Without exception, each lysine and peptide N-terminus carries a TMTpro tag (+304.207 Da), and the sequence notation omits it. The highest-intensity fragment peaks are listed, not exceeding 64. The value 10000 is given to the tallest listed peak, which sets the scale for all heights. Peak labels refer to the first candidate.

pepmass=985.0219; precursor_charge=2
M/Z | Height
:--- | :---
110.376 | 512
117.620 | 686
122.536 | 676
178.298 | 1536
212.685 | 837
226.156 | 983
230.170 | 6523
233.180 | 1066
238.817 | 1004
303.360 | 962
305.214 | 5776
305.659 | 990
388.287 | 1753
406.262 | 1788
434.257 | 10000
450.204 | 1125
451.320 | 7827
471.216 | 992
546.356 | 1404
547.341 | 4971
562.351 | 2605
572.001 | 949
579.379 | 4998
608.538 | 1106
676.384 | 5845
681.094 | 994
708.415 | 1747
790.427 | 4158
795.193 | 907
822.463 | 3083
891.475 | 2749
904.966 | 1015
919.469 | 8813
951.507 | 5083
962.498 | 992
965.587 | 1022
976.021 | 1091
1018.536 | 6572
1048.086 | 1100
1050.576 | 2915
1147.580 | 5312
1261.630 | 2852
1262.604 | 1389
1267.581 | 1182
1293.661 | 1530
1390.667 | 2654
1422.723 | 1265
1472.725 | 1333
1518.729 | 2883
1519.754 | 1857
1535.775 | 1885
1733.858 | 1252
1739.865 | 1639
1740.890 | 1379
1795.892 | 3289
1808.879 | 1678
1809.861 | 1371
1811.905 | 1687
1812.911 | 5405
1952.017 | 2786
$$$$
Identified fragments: 451.320 [y1+ +K] | 579.379 [y2+ +Q] | 708.415 [y3+ +E] | 822.463 [y4+ +N] | 951.507 [y5+ +E] | 1050.576 [y6+ +V] | 1293.661 [y8+ +NE] | 1535.775 [y10+ +LE] | 434.257 [b1+ +E] | 547.341 [b2+ +L] | 676.384 [b3+ +E] | 790.427 [b4+ +N] | 919.469 [b5+ +E] | 1018.536 [b6+ +V] | 1147.580 [b7+ +E] | 1261.630 [b8+ +N] | 1390.667 [b9+ +E] | 1518.729 [b10+ +Q] | 562.351 [y2-NH3+] | 406.262 [a1+] | 891.475 [a5+] | 976.021 [prec-H2O++] | 305.214 [cleaved tag]
Hits: {"ELENEVENEQK": 0.99}
Share of listed intensity explained: 63%; Bonds covered: 10 of 10; Residues whose order the peaks leave open: none

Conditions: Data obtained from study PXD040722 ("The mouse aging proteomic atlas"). Taxonomy: Mus musculus. The sample: strain: C57BL/6J; genotype: wild type; mixed in run: ages 6, 15, 24 and 30 months. The protein sample was treated with trypsin for digestion. Spectra were acquired on Orbitrap Fusion Lumos.